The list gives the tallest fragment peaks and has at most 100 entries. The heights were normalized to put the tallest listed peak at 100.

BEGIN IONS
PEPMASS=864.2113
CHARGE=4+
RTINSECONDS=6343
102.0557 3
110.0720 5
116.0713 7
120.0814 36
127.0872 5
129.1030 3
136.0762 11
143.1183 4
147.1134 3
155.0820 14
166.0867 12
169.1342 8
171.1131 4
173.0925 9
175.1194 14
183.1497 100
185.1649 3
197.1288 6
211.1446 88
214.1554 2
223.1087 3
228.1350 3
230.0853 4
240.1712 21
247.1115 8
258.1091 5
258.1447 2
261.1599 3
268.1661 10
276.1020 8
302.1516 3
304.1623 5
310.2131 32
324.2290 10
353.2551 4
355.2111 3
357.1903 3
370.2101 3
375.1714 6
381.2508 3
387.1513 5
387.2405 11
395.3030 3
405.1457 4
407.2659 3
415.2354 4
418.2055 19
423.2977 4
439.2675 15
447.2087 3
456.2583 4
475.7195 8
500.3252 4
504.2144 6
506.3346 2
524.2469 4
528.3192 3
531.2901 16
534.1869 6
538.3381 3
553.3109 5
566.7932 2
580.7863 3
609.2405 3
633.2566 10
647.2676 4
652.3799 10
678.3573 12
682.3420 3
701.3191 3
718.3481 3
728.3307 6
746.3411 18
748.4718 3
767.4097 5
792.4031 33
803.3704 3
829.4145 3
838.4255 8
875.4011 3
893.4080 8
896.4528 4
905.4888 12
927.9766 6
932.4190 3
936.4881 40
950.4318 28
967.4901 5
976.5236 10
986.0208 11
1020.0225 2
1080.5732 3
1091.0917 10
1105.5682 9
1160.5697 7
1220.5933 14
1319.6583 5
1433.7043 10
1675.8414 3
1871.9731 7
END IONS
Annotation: 175.12 = y1, 304.16 = y2, 418.21 = y3, 531.29 = y4, 678.36 = y5, 792.40 = y6, 905.49 = y7, 976.52 = y8, 1105.57 = y9, 1220.59 = y10, 1319.66 = y11, 1433.70 = y12, 1675.84 = y13, 838.43 = y13^2, 1871.97 = y15, 936.49 = y15^2, 986.02 = y16^2, 1091.09 = y18^2, 247.11 = b2, 375.17 = b3, 504.21 = b4, 633.26 = b5, 746.34 = b6, 893.41 = b7, 950.43 = b8, 1160.57 = b10, 829.41 = y13-18^2, 927.98 = y15-17^2, 682.34 = b6-64, 728.33 = b6-18, 875.40 = b7-18, 932.42 = b8-18, 718.35 = a6, 127.09 = internal GP-28, 155.08 = internal GP, 169.13 = internal VP-28, 183.15 = internal PI-28, 197.13 = internal VP, 211.14 = internal PI, 228.14 = internal IN, 258.11 = internal QE, 261.16 = internal IF, 268.17 = internal GPI, 276.10 = internal M[Oxidation]Q, 302.15 = internal FGP, 310.21 = internal PIV, 324.23 = internal PIL, 357.19 = internal K[GG]N, 381.25 = internal GPIL, 387.15 = internal QEE, 405.15 = internal M[Oxidation]QE, 407.27 = internal PIVP, 415.24 = internal IFGP, 423.30 = internal LPIV, 439.27 = internal PVK[GG], 456.26 = internal VK[GG]N, 506.33 = internal PIVPV, 534.19 = internal M[Oxidation]QEE, 538.34 = internal VPVK[GG], 553.31 = internal PVK[GG]N, 652.38 = internal PVK[GG]NV, 748.47 = internal PIVPVK[GG], 767.41 = internal PVK[GG]NVD, 102.06 = immonium E, 120.08 = immonium F
Top hit: VM[Oxidation]QEEIFGPILPIVPVK[GG]NVDEAINFINER
Match confidence: near certain, 99%
Modified residues: oxidation on M2 and a diglycine remnant of ubiquitin on K17 | Elemental formula: C156H249N39O47S | Calculated mass: 3452.8014 Da | Precursor error: +4.3 ppm | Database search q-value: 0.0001 | Protein's organism: Homo sapiens | Residues the ladder does not order: V1-M2, P9-I10, P12-I13, P15-V16

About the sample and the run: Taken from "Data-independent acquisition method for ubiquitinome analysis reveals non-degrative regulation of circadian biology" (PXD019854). organism=Homo sapiens. Sample details: strain: U2OS; material: cells; treatment: MG132 (proteasome inhibitor); dose: 10 µM; time: 4 h; medium: DMEM with 10% fetal bovine serum; extract: diGly (K-ε-GG) antibody enrichment; fraction: pool P1. Proteins were subjected to digestion with trypsin. Fragmentation by HCD; spectra measured on Q Exactive.